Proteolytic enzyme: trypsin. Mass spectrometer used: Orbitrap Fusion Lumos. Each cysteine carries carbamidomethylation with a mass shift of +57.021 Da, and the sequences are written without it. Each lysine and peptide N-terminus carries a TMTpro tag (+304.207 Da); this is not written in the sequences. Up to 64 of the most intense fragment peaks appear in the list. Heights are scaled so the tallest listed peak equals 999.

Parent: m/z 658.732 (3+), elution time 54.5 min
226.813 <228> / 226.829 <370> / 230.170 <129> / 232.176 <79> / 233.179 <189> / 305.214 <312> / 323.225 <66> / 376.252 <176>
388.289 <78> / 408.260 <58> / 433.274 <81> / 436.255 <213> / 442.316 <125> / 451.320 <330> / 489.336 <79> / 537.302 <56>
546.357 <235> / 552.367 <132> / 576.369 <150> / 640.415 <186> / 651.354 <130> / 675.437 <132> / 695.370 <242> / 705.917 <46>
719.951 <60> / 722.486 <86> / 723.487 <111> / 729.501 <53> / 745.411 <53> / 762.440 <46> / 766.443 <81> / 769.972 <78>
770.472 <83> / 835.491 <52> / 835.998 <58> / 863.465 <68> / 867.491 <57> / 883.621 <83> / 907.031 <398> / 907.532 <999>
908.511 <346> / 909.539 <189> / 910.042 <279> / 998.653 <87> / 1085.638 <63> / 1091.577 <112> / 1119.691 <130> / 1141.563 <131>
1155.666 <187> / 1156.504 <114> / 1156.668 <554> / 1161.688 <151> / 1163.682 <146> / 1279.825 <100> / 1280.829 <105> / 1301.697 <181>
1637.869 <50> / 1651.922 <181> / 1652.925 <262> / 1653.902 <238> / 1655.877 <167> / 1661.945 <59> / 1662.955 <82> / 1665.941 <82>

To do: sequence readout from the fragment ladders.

The 3+ precursor ion, m/z 658.732, has neutral mass 1973.174 Da.

y ladder from the C-terminus, baseline water + proton = 19.018:
y1 451.320: +432.302 = K(+304.21)
y2 883.621: +432.301 = K(+304.21)
y3 998.653: +115.032 = D
y(n) 1279.825: +281.172 = an unassigned stretch
From the last y ion to the whole peptide (MH+): 694.36 = an unassigned stretch

b ions: N-terminus first, starting mass one proton (1.007):
b1 436.255: +435.248 = M with the terminal +304.21
b2 537.302: +101.047 = T
b4 695.370: +158.068 = a gap consistent with A + S, or G + T
b6 863.465: +168.095 = a gap consistent with A + P
b8 1091.577: +228.112 = a gap consistent with D + L/I, or E + V, or M + P
Gap from the last b ion to MH+ - H2O: 864.59 = a mass that would fit K(+304.21) + K(+304.21)

The complement of y 998.653 lies 113.07 from b 863.465: L/I

So far the sequence reads MT<gap 158.068><gap 168.095>LDKK, with masses in place of the unread parts. Each L may be isoleucine.

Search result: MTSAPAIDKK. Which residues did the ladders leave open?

SA weighs 158.069, for the gap of 158.068.
PA weighs 168.090, for the gap of 168.095.
Calculated mass 1973.180 Da; observed 1973.174 Da.

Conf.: firm, 99%
Assignments: y1 at 451.320 | y2 at 883.621 | y2++ at 442.316 | y3 at 998.653 | y6 at 1279.825 | y6++ at 640.415 | y9++ at 769.972 | b1 at 436.255 | b2 at 537.302 | b4 at 695.370 | b6 at 863.465 | b8 at 1091.577 | b9++ at 762.440 | a1 at 408.260 | tag ion at 305.214 | y9++ M+1 at 770.472 | y6 M+1 at 1280.829